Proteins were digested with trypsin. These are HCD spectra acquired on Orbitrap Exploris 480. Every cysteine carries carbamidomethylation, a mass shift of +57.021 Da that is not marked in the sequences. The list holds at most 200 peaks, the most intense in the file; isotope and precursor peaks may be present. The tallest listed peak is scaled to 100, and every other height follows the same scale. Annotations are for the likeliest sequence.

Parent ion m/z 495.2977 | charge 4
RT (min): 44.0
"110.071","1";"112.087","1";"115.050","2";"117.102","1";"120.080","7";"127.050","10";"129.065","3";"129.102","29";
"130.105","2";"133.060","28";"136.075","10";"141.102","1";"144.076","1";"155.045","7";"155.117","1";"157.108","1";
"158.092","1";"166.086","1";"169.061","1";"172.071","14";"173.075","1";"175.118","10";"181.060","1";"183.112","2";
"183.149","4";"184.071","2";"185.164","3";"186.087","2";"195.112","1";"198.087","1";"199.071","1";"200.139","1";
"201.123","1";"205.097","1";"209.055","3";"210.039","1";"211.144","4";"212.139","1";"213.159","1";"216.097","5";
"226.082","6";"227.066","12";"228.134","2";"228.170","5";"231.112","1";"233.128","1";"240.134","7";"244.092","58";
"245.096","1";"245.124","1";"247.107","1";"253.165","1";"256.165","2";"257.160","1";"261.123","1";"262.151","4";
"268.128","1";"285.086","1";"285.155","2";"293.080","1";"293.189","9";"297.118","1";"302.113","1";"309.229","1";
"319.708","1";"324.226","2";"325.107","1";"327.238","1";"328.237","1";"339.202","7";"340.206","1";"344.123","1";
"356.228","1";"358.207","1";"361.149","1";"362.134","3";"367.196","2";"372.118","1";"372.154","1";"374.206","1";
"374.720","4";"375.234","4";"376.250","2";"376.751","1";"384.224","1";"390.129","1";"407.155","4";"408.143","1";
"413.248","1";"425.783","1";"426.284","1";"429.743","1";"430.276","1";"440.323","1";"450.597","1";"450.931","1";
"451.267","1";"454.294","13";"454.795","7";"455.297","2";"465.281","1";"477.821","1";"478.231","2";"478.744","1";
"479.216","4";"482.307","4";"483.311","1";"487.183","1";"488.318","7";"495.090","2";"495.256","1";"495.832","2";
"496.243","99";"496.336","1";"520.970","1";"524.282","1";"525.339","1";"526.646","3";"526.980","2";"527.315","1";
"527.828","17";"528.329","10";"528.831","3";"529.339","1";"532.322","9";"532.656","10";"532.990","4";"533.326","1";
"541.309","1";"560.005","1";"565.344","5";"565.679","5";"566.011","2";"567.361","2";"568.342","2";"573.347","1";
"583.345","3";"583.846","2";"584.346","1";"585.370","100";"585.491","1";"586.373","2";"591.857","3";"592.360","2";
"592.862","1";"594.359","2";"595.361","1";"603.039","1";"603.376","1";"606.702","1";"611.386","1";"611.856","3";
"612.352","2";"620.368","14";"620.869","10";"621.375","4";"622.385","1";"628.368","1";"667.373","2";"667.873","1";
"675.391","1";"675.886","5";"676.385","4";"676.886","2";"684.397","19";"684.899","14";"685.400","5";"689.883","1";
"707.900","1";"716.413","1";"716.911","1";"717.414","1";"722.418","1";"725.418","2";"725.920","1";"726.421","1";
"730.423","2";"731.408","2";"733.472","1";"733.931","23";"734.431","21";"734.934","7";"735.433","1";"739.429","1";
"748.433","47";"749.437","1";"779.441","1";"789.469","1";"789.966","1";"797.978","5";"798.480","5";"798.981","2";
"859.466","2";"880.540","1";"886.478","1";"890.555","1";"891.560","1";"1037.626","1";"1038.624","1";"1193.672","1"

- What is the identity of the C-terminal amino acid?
  Arginine, i.e. R.

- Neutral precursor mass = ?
  1977.162 Da, found by subtracting 1.00728 from the m/z and multiplying the difference by 4.

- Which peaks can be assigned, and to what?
  175.118 y1 +R, 482.307 y4 +PPL, 319.708 y5^2 +R, 376.250 y6^2 +I, 425.783 y7^2 +V, 454.294 y8^2 +G, 527.828 y9^2 +F, 591.857 y10^2 +Q, 620.368 y11^2 +G, 684.397 y12^2 +Q, 733.931 y13^2 +V, 797.978 y14^2 +K, 532.322 y14^3, 565.344 y15^3 +V, 603.039 y16^3 +I, 172.071 b2 +GN, 285.155 b3 +I, 384.224 b4 +V, 611.386 b6 +KV, 157.108 y1-H2O, 158.092 y1-NH3, 465.281 y4-NH3, 890.555 y8-NH3, 1037.626 y9-NH3, 583.345 y10-NH3^2, 611.856 y11-NH3^2, 675.886 y12-NH3^2, 725.418 y13-NH3^2, 789.469 y14-NH3^2, 155.045 b2-NH3, 268.128 b3-NH3, 367.196 b4-NH3, 594.359 b6-NH3, 722.418 b7-NH3, 779.441 b8-NH3, 144.076 a2, 257.160 a3, 356.228 a4, 327.238 internal-VKV, 413.248 internal-KVQG, 426.284 internal-GVIR, 440.323 internal-IVKV, 455.297 internal-NIVK, 112.087 Imm-R-NH3, 120.080 Imm-F, 173.075 b2 M+1, 376.751 y6^2 M+1, 454.795 y8^2 M+1, 483.311 y4 M+1, 528.329 y9^2 M+1, 528.831 y9^2 M+2, 532.656 y14^3 M+1, 532.990 y14^3 M+2, 533.326 y14^3 M+3, 565.679 y15^3 M+1, 566.011 y15^3 M+2, 583.846 y10-NH3^2 M+1, 584.346 y10-NH3^2 M+2, 592.360 y10^2 M+1, 592.862 y10^2 M+2, 595.361 b6-NH3 M+1, 603.376 y16^3 M+1, 612.352 y11-NH3^2 M+1, 620.869 y11^2 M+1, 621.375 y11^2 M+2, 676.385 y12-NH3^2 M+1, 676.886 y12-NH3^2 M+2, 684.899 y12^2 M+1, 685.400 y12^2 M+2, 725.920 y13-NH3^2 M+1, 726.421 y13-NH3^2 M+2, 734.431 y13^2 M+1, 734.934 y13^2 M+2, 735.433 y13^2 M+3, 789.966 y14-NH3^2 M+1, 798.480 y14^2 M+1, 798.981 y14^2 M+2, 891.560 y8-NH3 M+1, 1038.624 y9-NH3 M+1

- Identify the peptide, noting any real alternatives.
  1. GNIVKVQGQFGVIRPPLR, 99%